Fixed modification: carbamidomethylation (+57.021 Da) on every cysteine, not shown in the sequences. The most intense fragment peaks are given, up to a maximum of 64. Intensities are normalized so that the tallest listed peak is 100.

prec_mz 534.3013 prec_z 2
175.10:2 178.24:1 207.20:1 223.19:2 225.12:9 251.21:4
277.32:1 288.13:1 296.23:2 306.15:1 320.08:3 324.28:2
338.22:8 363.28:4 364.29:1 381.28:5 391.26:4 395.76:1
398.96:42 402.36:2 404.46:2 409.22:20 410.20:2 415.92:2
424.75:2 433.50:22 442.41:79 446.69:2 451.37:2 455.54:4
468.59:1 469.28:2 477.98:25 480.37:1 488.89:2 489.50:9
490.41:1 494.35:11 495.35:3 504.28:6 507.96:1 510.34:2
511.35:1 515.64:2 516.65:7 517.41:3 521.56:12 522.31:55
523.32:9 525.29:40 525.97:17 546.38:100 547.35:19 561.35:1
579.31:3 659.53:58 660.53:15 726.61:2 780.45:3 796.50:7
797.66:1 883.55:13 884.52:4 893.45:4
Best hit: IASHIGSNIR
Confidence: near certain, 99%
Modifications: none; Molecular formula: C45H78N16O14; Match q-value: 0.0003; Source protein: RNA helicase (OsJ_05035, B9F1R2); Location: 1574-1583; Residues the ladder does not order: S7-N8
Ion assignments:
175.10:2(y_1) 178.24:1(?) 207.20:1(?) 223.19:2(?) 225.12:9(?) 251.21:4(?)
277.32:1(?) 288.13:1(?) 296.23:2(?) 306.15:1(?) 320.08:3(?) 324.28:2(?)
338.22:8(?) 363.28:4(?) 364.29:1(?) 381.28:5(a_4) 391.26:4(b_4-H2O) 395.76:1(?)
398.96:42(y_7^2) 402.36:2(?) 404.46:2(?) 409.22:20(b_4) 410.20:2(b_4 isotope) 415.92:2(?)
424.75:2(?) 433.50:22(y_8-H2O^2) 442.41:79(y_8^2) 446.69:2(?) 451.37:2(?) 455.54:4(?)
468.59:1(?) 469.28:2(?) 477.98:25(y_9^2) 480.37:1(?) 488.89:2(?) 489.50:9(y_4)
490.41:1(y_4 isotope) 494.35:11(a_5) 495.35:3(?) 504.28:6(b_5-H2O) 507.96:1(?) 510.34:2(?)
511.35:1(?) 515.64:2(?) 516.65:7(?) 517.41:3(?) 521.56:12(?) 522.31:55(b_5)
523.32:9(b_5 isotope) 525.29:40(precursor-H2O^2) 525.97:17(?) 546.38:100(y_5) 547.35:19(y_5 isotope) 561.35:1(?)
579.31:3(b_6) 659.53:58(y_6) 660.53:15(y_6 isotope) 726.61:2(?) 780.45:3(b_8) 796.50:7(y_7)
797.66:1(y_7 isotope) 883.55:13(y_8) 884.52:4(y_8 isotope) 893.45:4(b_9)

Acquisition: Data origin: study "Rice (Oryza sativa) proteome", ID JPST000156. In terms of species, the sample is from Oryza sativa. Recorded for this sample: material: undifferentiated cultured cells; extract: tryptic digest. Enzymatic digestion was performed using trypsin. Measurements were performed with LTQ Orbitrap as the instrument. Low-resolution MS/MS; allow 0.5 m/z on fragment masses.